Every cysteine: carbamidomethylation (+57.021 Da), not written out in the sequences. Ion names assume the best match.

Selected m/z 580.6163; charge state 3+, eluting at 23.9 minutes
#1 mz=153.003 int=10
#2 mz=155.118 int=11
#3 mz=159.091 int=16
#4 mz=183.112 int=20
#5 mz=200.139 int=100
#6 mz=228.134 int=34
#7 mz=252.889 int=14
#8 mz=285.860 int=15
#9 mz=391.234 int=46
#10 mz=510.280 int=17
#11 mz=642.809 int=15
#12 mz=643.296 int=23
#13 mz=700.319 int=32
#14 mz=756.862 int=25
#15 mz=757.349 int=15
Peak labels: 391.234 y3 +PFK; 642.809 y11(2+); 700.319 y12(2+) +D; 756.862 y13(2+) +I; 228.134 b2 +NL; 200.139 a2
Candidates: {"NLIDSSDTQTHHPFK": 0.90}
Modified residues: none | Bonds covered: 4 of 14 | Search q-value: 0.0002 | Source protein: Mitochondrial RNA-splicing protein MRS3 (MRS3, P10566) | Species: Saccharomyces cerevisiae | Observed mass: 1738.827 Da | Order not shown by the fragments: N1-L2, S5-H12, P13-K15

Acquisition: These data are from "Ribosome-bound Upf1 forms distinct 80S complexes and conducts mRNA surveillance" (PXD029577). The sample under study is from Saccharomyces cerevisiae. The study asks when and how the nonsense-mediated mRNA decay factors Upf1, Upf2 and Upf3 associate with ribosomes in yeast. FLAG-tagged wild-type and mutant Upf proteins were immunopurified with their bound ribosomes, and the input and immunopurified ribosome fractions were analysed by mass spectrometry. Biological triplicates of each strain were measured in technical triplicate. Experimental condition: method: Orbitrap Fusion Lumos, C-terminal FLAG tag dataset. The digest was prepared with trypsin.